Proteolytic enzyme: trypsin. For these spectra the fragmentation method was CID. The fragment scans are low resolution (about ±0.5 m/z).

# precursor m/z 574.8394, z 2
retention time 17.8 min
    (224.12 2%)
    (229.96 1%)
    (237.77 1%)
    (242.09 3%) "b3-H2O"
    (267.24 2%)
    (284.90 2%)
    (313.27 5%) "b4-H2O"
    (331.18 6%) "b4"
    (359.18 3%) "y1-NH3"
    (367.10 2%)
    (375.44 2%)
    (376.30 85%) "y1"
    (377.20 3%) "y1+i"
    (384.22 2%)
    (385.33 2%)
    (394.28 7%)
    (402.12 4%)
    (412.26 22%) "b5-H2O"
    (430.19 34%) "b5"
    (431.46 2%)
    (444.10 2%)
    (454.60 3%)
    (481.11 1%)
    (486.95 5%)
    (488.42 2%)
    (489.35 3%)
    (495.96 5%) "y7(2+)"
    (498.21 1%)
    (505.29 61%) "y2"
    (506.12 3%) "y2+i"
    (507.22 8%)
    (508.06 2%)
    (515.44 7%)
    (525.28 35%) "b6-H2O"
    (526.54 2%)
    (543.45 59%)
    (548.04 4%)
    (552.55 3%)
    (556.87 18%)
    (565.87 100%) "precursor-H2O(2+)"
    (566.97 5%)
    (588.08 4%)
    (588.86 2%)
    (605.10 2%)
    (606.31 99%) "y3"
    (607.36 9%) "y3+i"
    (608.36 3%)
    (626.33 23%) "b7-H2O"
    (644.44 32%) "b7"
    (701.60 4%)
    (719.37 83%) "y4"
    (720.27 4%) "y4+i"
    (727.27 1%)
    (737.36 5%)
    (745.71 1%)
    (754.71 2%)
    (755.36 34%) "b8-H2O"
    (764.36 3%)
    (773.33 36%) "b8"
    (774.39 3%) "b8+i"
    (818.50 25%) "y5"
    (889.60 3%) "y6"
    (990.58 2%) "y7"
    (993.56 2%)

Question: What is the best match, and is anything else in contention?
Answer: GTTAVLTEK[TMT6plex] (99%)

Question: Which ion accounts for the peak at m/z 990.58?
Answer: The peak at m/z 990.58 comes from y7, that is, the last 7 residues (TAVLTEK), charge 1+.

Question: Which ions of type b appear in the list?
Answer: b4, b5, b7 and b8.

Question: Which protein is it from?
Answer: Proteasome subunit beta type-7 (PSMB7, Q99436, Homo sapiens), residues 250 to 258; the same sequence is also encoded elsewhere (other genes: 1).

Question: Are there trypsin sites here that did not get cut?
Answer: Zero missed sites.